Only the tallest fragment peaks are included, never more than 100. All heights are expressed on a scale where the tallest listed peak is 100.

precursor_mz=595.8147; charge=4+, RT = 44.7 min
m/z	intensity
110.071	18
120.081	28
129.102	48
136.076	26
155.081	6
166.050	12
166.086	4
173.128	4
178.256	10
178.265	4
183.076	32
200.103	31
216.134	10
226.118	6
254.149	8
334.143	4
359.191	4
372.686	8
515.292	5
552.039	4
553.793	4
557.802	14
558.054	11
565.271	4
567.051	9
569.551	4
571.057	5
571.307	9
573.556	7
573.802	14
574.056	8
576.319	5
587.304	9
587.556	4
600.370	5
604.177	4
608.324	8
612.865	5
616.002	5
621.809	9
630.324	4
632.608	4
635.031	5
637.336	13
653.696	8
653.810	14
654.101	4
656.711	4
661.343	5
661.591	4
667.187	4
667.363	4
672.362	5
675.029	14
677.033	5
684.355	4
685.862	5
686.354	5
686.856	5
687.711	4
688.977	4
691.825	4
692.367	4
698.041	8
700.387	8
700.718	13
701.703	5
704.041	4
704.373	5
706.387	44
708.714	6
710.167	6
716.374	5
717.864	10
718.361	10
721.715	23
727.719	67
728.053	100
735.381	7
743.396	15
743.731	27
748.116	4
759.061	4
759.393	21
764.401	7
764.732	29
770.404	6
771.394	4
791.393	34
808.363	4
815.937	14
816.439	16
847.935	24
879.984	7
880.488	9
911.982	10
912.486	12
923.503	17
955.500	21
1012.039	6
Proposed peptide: AQGTLSKIFKLGGRDSRSGSPM[+15.9949]A
Estimated probability: 0.98
PTMs: oxidation on M22 | Elemental formula: C100H170N32O33S | Precursor error: -1.3 ppm | Organism: Homo sapiens | Neutral mass: 2379.230 Da | Residues the ladder does not order: L11-D15, S16-S20, P21-M22
Marked peaks: 120.081: imm. F, 183.076: b2-NH3, 200.103: b2, 334.143: y3, 359.191: int. GTLS, 608.324: y17+++, 621.809: y13-CH4SO++, 637.336: y18+++, 653.810: y13++, 675.029: y19+++, 685.862: y14-CH4SO++, 708.714: y20+++, 717.864: y14++, 718.361: y14++ 13C, 727.719: y21+++, 728.053: y21+++ 13C, 759.393: y15-CH4SO++, 764.401: b22+++, 770.404: y22+++, 791.393: y15++, 808.363: y8, 815.937: y16-CH4SO++, 816.439: y16-CH4SO++ 13C, 847.935: y16++, 879.984: y17-CH4SO++, 880.488: y17-CH4SO++ 13C, 911.982: y17++, 912.486: y17++ 13C, 923.503: y18-CH4SO++, 955.500: y18++, 1012.039: y19++

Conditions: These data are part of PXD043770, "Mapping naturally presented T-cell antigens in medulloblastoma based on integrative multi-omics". Material from Homo sapiens was analysed. The peptides were not produced by a protease digestion step. Instrument used: Orbitrap Fusion Lumos. Fragmentation used: HCD.